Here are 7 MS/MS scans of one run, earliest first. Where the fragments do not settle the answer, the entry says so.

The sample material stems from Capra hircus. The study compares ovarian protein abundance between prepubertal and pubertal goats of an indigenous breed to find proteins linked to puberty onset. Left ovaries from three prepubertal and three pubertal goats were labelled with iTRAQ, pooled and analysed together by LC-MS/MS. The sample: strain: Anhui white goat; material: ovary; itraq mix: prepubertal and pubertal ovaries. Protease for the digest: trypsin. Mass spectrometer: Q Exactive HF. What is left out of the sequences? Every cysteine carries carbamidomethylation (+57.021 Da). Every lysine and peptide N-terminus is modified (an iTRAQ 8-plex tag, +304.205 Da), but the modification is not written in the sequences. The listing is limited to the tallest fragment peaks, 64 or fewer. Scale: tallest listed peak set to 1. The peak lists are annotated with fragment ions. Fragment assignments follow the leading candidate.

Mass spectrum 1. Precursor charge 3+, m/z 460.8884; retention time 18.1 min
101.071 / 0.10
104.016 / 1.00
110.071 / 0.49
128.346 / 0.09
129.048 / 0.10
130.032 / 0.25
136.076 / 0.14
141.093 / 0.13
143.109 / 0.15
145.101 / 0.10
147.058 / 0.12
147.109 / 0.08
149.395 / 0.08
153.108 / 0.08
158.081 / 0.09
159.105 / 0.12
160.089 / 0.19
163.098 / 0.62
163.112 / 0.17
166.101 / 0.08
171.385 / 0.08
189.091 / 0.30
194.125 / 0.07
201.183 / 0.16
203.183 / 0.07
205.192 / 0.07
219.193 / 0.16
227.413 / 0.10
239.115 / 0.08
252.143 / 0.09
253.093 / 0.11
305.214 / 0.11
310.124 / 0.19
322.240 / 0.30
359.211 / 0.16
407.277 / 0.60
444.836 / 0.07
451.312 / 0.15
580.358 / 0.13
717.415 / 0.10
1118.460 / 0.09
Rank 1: unidentified

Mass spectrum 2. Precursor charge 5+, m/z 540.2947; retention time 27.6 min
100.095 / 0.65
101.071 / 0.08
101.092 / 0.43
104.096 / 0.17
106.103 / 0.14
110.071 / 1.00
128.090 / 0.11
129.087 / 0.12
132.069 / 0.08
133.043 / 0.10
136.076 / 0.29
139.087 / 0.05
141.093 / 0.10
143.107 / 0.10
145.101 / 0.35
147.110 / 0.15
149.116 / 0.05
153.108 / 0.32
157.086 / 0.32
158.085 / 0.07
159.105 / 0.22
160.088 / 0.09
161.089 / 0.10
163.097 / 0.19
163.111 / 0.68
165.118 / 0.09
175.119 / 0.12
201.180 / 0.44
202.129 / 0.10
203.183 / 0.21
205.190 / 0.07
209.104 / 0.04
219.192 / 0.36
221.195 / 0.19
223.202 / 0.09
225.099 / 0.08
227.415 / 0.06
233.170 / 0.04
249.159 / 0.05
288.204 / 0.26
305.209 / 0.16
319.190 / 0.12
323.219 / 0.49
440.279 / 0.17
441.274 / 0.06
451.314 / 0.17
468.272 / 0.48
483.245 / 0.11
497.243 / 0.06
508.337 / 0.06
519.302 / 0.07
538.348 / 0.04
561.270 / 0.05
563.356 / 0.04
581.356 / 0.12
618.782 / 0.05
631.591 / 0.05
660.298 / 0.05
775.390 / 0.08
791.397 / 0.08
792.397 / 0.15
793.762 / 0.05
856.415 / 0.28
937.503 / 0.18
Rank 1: no confident match

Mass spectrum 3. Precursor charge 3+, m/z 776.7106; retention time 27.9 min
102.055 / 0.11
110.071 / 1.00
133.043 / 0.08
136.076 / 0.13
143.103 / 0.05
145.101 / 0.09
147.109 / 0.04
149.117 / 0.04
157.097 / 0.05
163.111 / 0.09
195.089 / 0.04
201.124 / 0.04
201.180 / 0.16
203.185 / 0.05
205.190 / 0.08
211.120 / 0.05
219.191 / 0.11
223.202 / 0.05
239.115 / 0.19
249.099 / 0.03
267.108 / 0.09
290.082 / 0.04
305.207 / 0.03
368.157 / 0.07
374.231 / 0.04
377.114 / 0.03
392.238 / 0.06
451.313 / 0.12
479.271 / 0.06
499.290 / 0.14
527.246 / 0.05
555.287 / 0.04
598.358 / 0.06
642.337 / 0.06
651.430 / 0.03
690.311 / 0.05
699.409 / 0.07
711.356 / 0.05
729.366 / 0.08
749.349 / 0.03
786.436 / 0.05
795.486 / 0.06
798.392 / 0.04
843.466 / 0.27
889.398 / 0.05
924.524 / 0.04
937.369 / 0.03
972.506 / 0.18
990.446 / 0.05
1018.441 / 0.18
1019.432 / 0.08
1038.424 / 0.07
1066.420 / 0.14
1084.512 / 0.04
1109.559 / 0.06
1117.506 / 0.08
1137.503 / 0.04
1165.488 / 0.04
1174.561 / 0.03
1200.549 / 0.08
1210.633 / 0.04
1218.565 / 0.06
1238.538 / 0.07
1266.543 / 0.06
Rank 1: not identified

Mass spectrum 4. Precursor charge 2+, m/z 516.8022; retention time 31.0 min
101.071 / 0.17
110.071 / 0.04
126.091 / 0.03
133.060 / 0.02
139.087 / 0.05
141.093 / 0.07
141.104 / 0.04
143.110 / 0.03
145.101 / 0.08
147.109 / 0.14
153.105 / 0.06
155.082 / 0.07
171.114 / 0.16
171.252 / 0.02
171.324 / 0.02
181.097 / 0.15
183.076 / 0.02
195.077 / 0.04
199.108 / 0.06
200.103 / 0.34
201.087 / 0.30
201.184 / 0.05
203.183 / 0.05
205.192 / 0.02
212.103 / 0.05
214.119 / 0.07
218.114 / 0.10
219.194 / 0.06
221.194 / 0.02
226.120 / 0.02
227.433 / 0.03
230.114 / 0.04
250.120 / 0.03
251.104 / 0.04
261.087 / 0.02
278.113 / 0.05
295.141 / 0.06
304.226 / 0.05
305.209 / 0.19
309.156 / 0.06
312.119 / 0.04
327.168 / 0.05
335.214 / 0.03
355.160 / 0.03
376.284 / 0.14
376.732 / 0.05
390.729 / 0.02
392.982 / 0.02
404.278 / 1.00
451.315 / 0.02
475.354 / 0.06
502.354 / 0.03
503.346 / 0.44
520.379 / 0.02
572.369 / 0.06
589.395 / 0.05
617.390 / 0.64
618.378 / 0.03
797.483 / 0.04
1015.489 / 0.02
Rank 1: no confident match

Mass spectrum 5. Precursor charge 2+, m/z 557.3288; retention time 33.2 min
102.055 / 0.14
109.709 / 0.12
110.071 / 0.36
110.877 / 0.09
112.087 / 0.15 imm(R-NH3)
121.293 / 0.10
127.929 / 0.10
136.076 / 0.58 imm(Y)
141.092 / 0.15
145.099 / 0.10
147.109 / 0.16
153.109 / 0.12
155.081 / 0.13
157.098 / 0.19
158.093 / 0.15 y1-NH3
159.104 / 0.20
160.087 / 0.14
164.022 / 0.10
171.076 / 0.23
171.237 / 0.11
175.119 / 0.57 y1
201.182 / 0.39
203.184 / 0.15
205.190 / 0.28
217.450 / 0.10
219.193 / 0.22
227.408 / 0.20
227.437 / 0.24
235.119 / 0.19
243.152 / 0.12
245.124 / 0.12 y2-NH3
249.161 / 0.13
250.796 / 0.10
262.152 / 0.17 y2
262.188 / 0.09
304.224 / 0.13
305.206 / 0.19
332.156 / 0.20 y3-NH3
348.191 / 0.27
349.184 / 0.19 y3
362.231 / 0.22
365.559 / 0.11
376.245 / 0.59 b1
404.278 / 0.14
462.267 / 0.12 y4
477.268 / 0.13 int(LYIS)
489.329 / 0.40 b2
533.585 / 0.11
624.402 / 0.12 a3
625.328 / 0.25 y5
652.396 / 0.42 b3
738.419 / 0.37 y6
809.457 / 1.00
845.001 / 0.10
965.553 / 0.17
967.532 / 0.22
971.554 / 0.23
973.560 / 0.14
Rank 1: ALYISSR
Match probability: 90%
Not ruled out: none

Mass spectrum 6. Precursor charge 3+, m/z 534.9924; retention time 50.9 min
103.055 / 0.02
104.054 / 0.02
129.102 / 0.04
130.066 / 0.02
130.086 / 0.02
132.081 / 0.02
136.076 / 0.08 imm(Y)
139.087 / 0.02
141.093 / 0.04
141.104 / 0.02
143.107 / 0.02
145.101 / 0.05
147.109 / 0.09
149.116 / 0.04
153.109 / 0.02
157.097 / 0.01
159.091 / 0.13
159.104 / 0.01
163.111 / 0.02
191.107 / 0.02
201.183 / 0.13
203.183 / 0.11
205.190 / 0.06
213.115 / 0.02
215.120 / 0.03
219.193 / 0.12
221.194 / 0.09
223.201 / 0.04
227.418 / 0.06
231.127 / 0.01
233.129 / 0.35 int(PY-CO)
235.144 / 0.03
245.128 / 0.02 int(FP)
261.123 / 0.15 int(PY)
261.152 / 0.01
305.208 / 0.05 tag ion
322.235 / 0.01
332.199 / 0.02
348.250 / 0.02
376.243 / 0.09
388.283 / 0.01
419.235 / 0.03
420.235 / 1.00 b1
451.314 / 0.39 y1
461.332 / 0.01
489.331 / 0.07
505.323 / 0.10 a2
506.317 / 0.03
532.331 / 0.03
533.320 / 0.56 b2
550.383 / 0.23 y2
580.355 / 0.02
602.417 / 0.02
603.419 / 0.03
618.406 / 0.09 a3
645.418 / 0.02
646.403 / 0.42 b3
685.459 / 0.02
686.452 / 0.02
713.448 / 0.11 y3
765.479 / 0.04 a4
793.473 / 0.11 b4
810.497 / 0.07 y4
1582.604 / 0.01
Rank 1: DILFPYVK
Match probability: 95%
Not ruled out: none

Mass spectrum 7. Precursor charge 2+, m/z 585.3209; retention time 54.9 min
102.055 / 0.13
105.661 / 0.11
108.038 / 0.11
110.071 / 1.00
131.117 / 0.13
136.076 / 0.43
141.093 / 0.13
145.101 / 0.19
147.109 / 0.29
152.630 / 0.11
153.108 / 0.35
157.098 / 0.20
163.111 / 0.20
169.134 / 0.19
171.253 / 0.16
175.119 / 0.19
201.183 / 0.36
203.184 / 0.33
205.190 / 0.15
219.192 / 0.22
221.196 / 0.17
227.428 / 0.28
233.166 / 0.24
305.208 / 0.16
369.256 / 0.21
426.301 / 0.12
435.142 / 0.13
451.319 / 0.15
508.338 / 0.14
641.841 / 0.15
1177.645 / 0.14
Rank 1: unassigned